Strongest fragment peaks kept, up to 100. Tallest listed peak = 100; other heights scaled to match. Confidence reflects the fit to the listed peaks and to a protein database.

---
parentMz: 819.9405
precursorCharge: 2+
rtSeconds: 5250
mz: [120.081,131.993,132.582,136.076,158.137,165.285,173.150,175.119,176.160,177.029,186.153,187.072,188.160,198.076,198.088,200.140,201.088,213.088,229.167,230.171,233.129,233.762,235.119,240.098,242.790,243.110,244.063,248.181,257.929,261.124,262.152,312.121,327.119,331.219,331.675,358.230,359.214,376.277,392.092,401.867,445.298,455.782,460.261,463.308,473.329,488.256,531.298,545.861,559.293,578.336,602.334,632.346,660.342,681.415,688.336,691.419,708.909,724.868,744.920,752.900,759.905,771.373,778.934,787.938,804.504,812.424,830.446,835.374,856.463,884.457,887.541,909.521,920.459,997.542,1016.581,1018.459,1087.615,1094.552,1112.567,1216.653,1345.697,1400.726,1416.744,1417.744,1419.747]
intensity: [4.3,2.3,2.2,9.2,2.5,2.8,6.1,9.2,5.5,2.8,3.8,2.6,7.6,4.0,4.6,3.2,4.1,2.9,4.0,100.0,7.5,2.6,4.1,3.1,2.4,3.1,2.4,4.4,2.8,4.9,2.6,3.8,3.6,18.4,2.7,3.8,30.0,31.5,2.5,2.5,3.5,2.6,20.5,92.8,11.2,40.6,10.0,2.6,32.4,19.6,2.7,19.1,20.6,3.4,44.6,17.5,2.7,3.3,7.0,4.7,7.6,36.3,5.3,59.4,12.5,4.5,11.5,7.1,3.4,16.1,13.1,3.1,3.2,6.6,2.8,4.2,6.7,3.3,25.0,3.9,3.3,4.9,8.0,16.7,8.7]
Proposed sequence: (+229.16)-EEAEM(+15.99)ILDSK(+229.16)
Reliability: very high, 99%
Error: +4.7 ppm | Backbone bonds with an ion: 9 of 9 | Organism: Mus musculus | Observed mass: 1637.866 Da
What each peak is:
ion	m/z
intact tag	230.171
y2	463.308
precursor-CH4SO++	787.938
b4	688.336
b2	488.256
b5-CH4SO	771.373
b3	559.293
y1	376.277
b1	359.214
b8-CH4SO	1112.567
a4	660.342
a2	460.261
y3	578.336
a1	331.219
y4	691.419
b6-CH4SO	884.457
y6-CH4SO	887.541
y5	804.504
a3	531.298
b5	835.374
y8-CH4SO	1087.615
b7-CH4SO	997.542
y2-H2O	445.298
y7-CH4SO	1016.581

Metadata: This sample is of Mus musculus origin. Conditions of this sample: material: spinal cord, Triton X-100 insoluble fraction; extract: 0.5% Triton X-100 insoluble fraction. Digestion protease: trypsin. Instrument | Orbitrap Fusion Lumos.